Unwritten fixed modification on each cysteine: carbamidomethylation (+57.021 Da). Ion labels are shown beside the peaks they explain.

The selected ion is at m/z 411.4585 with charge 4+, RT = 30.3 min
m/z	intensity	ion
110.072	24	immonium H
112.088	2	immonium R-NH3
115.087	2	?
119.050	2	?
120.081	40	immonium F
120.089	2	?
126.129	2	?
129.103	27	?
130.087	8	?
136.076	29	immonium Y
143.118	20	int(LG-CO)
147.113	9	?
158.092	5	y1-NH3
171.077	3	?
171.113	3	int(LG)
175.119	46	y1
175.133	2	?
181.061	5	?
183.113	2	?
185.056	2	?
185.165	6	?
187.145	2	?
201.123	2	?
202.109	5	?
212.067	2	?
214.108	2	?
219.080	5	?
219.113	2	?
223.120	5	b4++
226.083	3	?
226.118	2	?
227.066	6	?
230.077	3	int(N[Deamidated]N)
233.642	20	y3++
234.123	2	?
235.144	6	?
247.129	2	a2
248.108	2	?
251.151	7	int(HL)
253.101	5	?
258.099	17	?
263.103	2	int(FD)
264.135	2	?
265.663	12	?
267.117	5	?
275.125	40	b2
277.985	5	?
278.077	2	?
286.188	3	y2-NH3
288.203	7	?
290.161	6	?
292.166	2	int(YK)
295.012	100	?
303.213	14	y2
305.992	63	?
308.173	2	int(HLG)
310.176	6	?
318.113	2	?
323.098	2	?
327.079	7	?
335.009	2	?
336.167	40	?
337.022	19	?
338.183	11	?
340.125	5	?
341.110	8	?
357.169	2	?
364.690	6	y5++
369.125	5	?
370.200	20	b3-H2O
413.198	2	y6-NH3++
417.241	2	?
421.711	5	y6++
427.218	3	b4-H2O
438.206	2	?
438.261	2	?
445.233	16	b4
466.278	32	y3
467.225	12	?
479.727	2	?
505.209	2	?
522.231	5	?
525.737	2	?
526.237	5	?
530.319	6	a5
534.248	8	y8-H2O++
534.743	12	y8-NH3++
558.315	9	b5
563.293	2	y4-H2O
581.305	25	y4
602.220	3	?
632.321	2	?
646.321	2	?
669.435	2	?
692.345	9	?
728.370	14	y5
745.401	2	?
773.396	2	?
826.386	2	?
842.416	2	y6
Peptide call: HHLGIQN[Deamidated]NFDYKR 70% / HHLGIQ[Deamidated]NNFDYKR 25%
Organism: Homo sapiens

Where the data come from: The sample comes from Homo sapiens. Method used for fragmentation: HCD.